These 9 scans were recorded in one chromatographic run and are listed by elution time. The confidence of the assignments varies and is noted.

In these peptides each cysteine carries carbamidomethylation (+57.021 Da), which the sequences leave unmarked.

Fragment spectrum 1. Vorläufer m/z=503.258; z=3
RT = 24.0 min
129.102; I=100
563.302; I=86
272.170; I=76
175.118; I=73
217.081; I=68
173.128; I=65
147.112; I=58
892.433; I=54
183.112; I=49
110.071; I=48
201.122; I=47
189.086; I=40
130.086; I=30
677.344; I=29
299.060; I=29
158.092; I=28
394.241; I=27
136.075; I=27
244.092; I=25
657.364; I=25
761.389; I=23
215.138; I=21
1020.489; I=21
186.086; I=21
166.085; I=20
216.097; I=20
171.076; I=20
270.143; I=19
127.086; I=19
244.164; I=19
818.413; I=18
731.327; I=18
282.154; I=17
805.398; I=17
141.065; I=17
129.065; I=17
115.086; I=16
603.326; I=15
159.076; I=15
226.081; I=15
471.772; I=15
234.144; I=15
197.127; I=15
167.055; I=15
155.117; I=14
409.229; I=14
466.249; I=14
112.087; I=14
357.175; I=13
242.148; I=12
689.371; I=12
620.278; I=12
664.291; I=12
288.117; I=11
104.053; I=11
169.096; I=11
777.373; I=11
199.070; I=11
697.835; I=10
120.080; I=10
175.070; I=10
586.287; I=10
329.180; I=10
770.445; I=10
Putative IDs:
#1 LSSSLQSQNPGHPR - 99%
Modifications: none
Share of listed intensity explained: 45%
Peak annotations:
110.071,immonium H
112.087,immonium R-NH3
158.092,y1-NH3
173.128,a2
175.070,internal SS
175.118,y1
183.112,b2-H2O
201.122,b2
216.097,internal QS
242.148,internal LQ
270.143,b3-H2O
272.170,y2
282.154,y5^2+
329.180,internal SLQ
357.175,b4-H2O
409.229,y3
466.249,y4
563.302,y5
677.344,y6
697.835,y13^2+
805.398,y7
892.433,y8
1020.489,y9

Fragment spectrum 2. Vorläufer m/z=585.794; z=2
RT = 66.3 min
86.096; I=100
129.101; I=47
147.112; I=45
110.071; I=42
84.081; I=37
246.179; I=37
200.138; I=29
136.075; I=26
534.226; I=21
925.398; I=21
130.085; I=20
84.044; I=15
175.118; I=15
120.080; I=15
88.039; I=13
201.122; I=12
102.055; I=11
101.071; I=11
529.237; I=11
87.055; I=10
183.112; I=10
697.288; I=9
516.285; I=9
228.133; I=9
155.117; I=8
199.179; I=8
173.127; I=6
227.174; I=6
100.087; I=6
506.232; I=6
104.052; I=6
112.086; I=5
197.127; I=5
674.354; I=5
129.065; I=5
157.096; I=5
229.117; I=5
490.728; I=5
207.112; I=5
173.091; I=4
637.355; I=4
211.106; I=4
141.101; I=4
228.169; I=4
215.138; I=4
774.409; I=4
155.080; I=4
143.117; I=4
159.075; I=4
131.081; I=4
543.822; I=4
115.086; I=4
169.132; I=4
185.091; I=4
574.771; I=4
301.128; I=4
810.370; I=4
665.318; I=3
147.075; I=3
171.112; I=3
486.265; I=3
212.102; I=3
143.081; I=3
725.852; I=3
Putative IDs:
#1 EN[Ammonia-loss]GIHYIDVK - 60%
#2 another sequence or form - 40%
Peak annotations:
84.044,immonium E-H2O
84.081,immonium K-NH3
86.096,immonium L/I
88.039,immonium D
102.055,a1
110.071,immonium H
129.101,y1-H2O
130.085,y1-NH3
136.075,immonium Y
143.117,internal GI-CO
147.112,y1
171.112,internal GI
201.122,internal ID-CO
228.169,y2-H2O
229.117,internal ID
246.179,y2
301.128,internal HY
506.232,a5
529.237,internal HYID
534.226,b5
637.355,y5
697.288,b6
774.409,y6
810.370,b7
925.398,b8

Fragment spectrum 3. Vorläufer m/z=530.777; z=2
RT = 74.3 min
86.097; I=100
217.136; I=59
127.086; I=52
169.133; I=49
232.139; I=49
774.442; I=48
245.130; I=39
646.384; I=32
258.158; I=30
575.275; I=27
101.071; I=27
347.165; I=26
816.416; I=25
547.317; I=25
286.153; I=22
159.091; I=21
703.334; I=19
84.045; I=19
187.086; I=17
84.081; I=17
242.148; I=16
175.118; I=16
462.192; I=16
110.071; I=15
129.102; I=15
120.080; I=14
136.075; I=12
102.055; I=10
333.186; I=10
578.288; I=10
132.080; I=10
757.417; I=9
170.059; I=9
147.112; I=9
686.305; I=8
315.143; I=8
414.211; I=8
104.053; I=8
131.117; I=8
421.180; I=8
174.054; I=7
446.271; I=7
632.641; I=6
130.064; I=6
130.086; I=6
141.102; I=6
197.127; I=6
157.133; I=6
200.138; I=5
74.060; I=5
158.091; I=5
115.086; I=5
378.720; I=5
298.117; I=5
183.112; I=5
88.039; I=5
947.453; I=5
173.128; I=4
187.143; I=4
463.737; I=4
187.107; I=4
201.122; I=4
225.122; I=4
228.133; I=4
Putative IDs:
#1 LMLQIDN[Deamidated]GR - 99%
Modifications: deamidation on N7
Share of listed intensity explained: 43%
Peak annotations:
84.045,immonium Q-NH3
86.097,immonium L/I
88.039,immonium D
101.071,immonium Q
104.053,immonium M
158.091,y1-NH3
175.118,y1
217.136,a2
232.139,y2
245.130,b2
347.165,y3
462.192,y4
575.275,y5
686.305,y6-NH3
703.334,y6
816.416,y7
947.453,y8

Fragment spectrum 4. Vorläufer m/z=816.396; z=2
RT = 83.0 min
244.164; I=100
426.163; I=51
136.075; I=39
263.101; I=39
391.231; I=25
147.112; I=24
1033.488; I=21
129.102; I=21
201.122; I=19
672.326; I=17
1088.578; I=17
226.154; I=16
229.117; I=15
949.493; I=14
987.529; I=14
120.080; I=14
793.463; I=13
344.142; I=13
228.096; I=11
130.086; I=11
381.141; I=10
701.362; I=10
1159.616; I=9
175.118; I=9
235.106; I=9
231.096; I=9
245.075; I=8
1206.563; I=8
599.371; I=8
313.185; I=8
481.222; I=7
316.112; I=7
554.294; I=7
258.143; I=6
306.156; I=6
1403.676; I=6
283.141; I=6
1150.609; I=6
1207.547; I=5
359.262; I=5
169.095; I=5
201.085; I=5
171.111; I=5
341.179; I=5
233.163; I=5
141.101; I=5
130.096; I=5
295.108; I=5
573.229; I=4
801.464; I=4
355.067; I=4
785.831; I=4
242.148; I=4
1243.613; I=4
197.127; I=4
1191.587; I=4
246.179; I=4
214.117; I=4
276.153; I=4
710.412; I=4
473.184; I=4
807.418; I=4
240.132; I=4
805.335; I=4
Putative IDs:
#1 VEDEATGEVDDIIVK - 90%
Modifications: none
Share of listed intensity explained: 22%
Peak annotations:
129.102,y1-H2O
130.086,y1-NH3
147.112,y1
201.122,a2
229.117,b2
246.179,y2
344.142,b3
359.262,y3
473.184,b4
801.464,y7
987.529,y9
1088.578,y10
1159.616,y11
1403.676,y13

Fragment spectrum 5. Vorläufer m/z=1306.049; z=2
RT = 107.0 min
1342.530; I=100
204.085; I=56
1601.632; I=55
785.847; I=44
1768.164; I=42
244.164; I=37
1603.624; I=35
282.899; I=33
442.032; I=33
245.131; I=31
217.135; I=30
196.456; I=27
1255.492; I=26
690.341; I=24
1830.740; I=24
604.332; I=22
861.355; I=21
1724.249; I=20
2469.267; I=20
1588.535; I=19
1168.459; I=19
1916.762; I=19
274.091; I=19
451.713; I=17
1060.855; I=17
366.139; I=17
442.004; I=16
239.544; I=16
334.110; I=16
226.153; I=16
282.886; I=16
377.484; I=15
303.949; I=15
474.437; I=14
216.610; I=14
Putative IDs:
#1 MLFTSNSDICVSSCCTGPYGEPK picked at isotope +1 - 50%
#2 MLFTSN[Deamidated]SDICVSSCCTGPYGEPK - 35%
The extra dalton could be deamidation or an isotope peak.
Peak annotations, taking the likeliest candidate:
217.135,a2
226.153,y2-H2O
244.164,y2
245.131,b2
690.341,y6
1168.459,y10
1255.492,y11
1342.530,y12
1601.632,y14
1916.762,y17

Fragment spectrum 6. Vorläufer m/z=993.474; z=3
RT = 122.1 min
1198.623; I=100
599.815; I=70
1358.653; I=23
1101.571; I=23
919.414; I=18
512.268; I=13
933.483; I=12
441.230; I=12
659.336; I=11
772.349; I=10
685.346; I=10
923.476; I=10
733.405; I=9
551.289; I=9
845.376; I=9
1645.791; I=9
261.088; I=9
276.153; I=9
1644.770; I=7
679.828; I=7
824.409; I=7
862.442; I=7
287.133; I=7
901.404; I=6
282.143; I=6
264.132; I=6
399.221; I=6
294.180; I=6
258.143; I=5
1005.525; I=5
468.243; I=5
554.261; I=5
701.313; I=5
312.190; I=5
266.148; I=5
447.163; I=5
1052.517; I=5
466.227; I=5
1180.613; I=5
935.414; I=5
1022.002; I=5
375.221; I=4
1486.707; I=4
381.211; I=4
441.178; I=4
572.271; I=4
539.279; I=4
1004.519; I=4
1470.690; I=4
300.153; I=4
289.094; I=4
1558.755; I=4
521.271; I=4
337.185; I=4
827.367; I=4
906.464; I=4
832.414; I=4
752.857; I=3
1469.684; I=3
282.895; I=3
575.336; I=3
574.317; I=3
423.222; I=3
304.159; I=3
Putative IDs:
#1 MEPTIEAFP[Oxidation]TTVSAQ[Deamidated]CPPAAEGTSLVEK - 99%
Modifications: oxidation on P9 and deamidation on Q15
Share of listed intensity explained: 72%
Peak annotations:
258.143,y2-H2O
261.088,b2
266.148,internal PPA
276.153,y2
294.180,internal PTI-H2O
312.190,internal PTI
337.185,internal PPAA
375.221,y3
441.178,b4-H2O
441.230,internal EPTI
466.227,internal PPAAE
512.268,internal PTIEA
551.289,y11^2+
554.261,b5-H2O
572.271,b5
575.336,y5
599.815,y12^2+
659.336,internal PTIEAF
679.828,y13^2+
701.313,b6
733.405,y7
772.349,b7
862.442,y8
901.404,b8-H2O
919.414,b8
933.483,y9
1004.519,y10
1101.571,y11
1180.613,y12-H2O
1198.623,y12
1358.653,y13
1469.684,y14-H2O
1470.690,y14-H2O isotope

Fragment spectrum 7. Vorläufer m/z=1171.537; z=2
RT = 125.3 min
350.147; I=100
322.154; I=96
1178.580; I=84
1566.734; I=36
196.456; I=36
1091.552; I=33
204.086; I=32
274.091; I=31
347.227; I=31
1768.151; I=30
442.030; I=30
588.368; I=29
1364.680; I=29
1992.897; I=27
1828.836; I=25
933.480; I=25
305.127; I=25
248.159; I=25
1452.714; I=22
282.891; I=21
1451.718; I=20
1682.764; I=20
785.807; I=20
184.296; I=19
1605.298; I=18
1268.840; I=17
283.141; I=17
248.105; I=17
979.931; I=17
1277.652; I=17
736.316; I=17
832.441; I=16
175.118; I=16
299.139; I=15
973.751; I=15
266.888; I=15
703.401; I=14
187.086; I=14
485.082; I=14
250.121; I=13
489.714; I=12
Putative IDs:
#1 WYYFDDSSVSSATEDQIVTK picked at isotope +1 - 99%
Modifications: none
Share of listed intensity explained: 54%
Peak annotations:
248.159,y2
322.154,a2
347.227,y3
350.147,b2
588.368,y5
703.401,y6
832.441,y7
933.480,y8
1091.552,y10
1178.580,y11
1277.652,y12
1364.680,y13
1451.718,y14
1452.714,y14 isotope
1566.734,y15
1828.836,y17

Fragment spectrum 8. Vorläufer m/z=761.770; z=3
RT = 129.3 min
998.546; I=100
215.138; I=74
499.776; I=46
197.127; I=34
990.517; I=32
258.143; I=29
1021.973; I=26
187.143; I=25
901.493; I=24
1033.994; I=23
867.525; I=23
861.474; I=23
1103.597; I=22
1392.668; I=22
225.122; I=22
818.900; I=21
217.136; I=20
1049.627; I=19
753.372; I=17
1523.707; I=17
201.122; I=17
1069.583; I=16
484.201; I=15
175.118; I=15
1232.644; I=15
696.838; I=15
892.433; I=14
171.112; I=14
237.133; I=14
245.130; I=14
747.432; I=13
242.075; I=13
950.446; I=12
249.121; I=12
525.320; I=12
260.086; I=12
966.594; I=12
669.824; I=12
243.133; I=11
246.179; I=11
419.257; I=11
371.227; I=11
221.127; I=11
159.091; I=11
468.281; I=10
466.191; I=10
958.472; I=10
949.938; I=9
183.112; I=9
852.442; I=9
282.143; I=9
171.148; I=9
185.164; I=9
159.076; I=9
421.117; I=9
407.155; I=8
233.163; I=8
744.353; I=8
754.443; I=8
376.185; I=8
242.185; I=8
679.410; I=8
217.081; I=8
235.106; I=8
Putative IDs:
#1 TGVLKPGTLVTFAPPNLTTEVK - 90%
Modifications: none
Share of listed intensity explained: 30%
Peptide ends: one end was not made by the enzyme
Peak annotations:
159.076,b2
246.179,y2
258.143,b3
371.227,b4
468.281,internal PGTLV
499.776,y9^2+
525.320,b11-H2O^2+
754.443,b8
867.525,b9
901.493,y8
966.594,b10
998.546,y9
1049.627,b11-H2O
1069.583,y10

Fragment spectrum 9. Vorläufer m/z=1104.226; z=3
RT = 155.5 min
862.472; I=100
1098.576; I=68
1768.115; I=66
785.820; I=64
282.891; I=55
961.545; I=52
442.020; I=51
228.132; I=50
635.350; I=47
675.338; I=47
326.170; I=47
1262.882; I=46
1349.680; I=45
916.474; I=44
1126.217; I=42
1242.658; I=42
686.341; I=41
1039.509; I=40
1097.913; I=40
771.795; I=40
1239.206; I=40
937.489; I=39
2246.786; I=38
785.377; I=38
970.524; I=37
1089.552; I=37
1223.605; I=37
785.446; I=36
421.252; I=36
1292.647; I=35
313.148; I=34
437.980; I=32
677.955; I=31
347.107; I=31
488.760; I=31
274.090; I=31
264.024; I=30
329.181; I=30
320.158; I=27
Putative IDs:
#1 FSSVSFPALGTGQGGVNPSAVADAMVGAVVDFVR picked at isotope +1 - 60%
#2 another sequence or form - 40%
Peak annotations:
421.252,y3
635.350,y5
675.338,y13^2+
862.472,y8
961.545,y9
1349.680,y13

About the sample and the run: Material from Sparus aurata was analysed. Gilthead seabream were exposed to mild and more intense levels of different stressors (overcrowding, repeated net-handling, hypoxia) in triplicate tanks, with four fish per tank sampled. Skin mucus proteomes were profiled by shotgun proteomics to find minimally invasive stress biomarkers and stress-related pathway changes. The sample: material: skin mucus; treatment: hypoxia. The protease used was trypsin. Mass spectrometer used: Q Exactive.